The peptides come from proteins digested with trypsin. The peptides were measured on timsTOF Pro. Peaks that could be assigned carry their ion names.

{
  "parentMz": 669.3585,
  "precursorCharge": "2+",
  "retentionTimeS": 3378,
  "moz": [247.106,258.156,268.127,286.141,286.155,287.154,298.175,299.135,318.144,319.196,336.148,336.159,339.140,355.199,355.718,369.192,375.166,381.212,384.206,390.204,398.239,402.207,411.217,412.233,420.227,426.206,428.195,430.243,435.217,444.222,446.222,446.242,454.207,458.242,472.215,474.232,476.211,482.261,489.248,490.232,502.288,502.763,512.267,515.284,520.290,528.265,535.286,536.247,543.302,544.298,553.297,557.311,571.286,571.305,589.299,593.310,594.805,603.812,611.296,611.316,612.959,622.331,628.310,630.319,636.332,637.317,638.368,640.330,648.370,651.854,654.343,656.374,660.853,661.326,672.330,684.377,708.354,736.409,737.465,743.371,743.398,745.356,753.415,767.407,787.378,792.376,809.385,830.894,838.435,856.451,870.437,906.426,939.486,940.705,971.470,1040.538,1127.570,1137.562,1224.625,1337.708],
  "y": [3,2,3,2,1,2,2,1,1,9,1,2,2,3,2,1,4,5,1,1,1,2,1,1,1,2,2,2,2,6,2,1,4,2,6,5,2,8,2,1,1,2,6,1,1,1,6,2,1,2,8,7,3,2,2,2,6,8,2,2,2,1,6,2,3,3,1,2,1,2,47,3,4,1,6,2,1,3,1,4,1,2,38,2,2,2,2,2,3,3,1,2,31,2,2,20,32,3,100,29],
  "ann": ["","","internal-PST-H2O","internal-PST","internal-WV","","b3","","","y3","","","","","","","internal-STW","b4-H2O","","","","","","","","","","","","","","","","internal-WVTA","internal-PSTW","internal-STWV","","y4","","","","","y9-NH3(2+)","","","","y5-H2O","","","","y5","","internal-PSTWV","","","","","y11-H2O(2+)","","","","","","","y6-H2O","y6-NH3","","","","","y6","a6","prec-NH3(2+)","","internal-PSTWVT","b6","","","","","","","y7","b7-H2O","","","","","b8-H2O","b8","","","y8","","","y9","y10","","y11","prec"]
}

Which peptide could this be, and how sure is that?
1) IPSTWVTAYTAK (prob. 99%)

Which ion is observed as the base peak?
m/z 1224.625 is identified as y11, representing the last 11 residues (PSTWVTAYTAK), charge 1+.